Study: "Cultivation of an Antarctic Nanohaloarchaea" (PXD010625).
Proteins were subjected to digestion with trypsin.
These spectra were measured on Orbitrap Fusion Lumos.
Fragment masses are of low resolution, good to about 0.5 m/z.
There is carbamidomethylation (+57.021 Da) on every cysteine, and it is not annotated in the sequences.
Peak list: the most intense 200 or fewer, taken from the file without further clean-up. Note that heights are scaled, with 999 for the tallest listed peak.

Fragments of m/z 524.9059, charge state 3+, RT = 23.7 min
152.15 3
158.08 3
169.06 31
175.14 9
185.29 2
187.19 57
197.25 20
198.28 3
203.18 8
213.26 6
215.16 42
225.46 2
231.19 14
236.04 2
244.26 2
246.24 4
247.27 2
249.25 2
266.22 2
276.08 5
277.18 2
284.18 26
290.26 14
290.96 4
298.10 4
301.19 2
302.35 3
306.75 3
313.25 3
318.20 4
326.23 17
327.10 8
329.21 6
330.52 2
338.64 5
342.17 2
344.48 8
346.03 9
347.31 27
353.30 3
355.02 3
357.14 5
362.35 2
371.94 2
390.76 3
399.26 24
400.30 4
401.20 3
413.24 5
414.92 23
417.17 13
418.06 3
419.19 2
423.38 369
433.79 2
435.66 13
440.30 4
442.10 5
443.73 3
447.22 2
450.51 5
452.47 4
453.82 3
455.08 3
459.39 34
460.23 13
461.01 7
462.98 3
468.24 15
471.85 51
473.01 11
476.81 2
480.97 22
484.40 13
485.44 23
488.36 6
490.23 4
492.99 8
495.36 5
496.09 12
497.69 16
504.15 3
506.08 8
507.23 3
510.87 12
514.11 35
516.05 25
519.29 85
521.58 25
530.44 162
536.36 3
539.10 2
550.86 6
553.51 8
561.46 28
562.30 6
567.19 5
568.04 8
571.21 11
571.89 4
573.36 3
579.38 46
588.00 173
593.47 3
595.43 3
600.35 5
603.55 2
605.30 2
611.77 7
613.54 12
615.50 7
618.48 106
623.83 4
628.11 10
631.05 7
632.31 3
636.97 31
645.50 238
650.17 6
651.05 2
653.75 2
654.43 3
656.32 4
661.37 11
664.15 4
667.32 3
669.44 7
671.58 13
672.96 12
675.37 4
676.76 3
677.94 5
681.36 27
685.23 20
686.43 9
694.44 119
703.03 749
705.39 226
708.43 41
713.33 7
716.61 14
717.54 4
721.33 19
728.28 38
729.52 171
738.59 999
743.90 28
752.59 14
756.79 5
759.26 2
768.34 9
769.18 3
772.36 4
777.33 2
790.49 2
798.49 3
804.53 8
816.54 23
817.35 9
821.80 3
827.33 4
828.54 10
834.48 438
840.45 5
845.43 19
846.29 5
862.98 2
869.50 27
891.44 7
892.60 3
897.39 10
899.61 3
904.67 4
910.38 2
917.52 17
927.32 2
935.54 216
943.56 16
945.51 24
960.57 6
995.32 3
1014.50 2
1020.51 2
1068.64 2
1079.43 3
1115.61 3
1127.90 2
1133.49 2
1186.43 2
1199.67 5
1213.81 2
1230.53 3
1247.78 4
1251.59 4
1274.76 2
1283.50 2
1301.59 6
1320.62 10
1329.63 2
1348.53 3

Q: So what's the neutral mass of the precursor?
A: It comes to 1571.696 Da, via (m/z − 1.00728) × 3.

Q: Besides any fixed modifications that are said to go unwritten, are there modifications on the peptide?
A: None to report.

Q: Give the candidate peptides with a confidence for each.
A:
1. PADDDVDHEFRTR: 99%

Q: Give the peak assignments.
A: y12²⁺ (738.59) | y11²⁺ (703.03) | y6²⁺ (423.38) | y10²⁺ (645.50) | y9²⁺ (588.00) | y12-H2O²⁺ (729.52) | y8²⁺ (530.44) | prec-H2O³⁺ (519.29) | y7-H2O²⁺ (471.85) | y4 (579.38) | y5 (708.43) | b7 (728.28) | b5 (514.11) | b2 (169.06) | y4-H2O (561.46) | b3 (284.18) | b4 (399.26) | y7²⁺ (480.97) | y4-H2O iso1 (562.30) | b4 iso1 (400.30)

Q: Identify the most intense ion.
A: The peak at m/z 738.59 comes from y12²⁺, that is, the last 12 residues (ADDDVDHEFRTR), charge 2+.

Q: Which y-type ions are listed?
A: y4, y5, y6, y7, y8, y9, y10, y11 and y12.